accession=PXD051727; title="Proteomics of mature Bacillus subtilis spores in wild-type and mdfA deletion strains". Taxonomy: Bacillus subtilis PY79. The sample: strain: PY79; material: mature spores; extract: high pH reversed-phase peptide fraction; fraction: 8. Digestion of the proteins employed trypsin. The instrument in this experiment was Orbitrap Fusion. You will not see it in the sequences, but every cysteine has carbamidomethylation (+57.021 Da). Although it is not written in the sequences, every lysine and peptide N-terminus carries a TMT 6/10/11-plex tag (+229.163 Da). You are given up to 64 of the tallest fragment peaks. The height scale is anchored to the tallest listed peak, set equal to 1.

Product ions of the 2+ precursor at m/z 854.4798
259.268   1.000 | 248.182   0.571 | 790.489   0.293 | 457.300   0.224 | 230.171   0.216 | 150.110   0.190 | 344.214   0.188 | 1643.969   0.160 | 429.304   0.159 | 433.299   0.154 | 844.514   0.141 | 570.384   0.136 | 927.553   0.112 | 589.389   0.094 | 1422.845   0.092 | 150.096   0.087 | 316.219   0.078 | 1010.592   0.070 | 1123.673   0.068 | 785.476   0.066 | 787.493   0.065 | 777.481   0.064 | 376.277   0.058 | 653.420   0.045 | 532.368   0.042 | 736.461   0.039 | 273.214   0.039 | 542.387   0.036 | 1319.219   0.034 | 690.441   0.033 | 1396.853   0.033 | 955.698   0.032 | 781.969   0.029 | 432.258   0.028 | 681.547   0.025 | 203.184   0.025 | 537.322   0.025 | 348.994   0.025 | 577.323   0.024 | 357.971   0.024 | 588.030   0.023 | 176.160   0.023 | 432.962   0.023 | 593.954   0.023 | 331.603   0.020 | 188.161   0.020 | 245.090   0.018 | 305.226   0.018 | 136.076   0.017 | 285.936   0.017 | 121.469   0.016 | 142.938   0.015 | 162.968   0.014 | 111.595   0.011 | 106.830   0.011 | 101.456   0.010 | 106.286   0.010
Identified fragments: y1 +K at 376.277; y2 +G at 433.299; y3 +V at 532.368; y4 +G at 589.389; y5 +T at 690.441; y6 +P at 787.493; y7 +G at 844.514; b1 +N at 344.214; b2 +I at 457.300; b3 +L at 570.384; y8-CH4SO at 927.553; b4-CH4SO at 653.420; a1 at 316.219; a2 at 429.304; a3 at 542.387; intact tag at 230.171
Shortlist:
1. NILM[Oxidation]M[Oxidation]GPTGVGK | 99%
Modified residues: oxidation on M4 and oxidation on M5
Calculated monoisotopic mass: 1706.9465 Da
Precursor mass error: -0.8 ppm
Bond coverage: 10 of 11
Source protein: ATP-dependent protease ATPase subunit ClpY (clpY, P39778)
Precursor neutral mass: 1706.945 Da
Order not shown by the fragments: none